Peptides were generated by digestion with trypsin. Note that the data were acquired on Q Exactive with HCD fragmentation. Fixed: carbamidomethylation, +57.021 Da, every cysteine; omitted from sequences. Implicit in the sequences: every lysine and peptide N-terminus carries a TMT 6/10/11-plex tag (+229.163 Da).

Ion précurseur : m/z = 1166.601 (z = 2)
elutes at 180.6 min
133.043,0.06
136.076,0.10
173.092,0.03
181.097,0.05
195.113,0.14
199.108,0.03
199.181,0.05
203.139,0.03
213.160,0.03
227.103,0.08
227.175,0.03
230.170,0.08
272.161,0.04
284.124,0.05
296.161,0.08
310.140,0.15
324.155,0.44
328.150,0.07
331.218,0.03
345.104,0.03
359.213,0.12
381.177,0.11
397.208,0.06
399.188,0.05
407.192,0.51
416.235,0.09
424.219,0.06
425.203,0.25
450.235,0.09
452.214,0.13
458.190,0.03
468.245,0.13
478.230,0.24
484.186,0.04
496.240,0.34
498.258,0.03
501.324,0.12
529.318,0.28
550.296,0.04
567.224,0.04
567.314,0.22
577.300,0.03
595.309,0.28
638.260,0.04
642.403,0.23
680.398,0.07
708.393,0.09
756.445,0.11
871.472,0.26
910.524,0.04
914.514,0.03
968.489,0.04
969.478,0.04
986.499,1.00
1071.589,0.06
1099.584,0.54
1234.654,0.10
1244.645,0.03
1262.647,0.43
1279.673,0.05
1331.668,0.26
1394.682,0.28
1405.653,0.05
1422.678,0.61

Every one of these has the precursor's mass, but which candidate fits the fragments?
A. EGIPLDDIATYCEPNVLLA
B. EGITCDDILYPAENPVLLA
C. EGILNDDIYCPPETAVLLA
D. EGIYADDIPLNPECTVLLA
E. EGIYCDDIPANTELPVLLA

C, peptide EGILNDDIYCPPETAVLLA.

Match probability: 0.99
Ions assigned: {"immonium C(cam)": 133.043, "immonium Y": 136.076, "int(TA)": 173.092, "int(PP)": 195.113, "int(PE-CO)": 199.108, "int(IL-CO)": 199.181, "y2": 203.139, "int(VL)": 213.160, "int(PE)": 227.103, "int(IL)": 227.175, "whole tag": 230.170, "int(TAV)": 272.161, "int(PET-H2O)": 310.140, "int(PPE)": 324.155, "int(PET)": 328.150, "a1": 331.218, "int(NDD)": 345.104, "b1": 359.213, "int(PETA)": 399.188, "b2": 416.235, "int(PPET)": 425.203, "int(LNDD)": 458.190, "int(CPPE)": 484.186, "int(PPETA)": 496.240, "int(PETAV)": 498.258, "a3": 501.324, "b3": 529.318, "int(PPETAV)": 595.309, "b4": 642.403, "b5": 756.445, "b6": 871.472, "y9": 910.524, "b7-H2O": 968.489, "b7-NH3": 969.478, "b7": 986.499, "a8": 1071.589, "b8": 1099.584, "a9": 1234.654, "b9-H2O": 1244.645, "b9": 1262.647, "a10": 1394.682, "b10-NH3": 1405.653, "b10": 1422.678}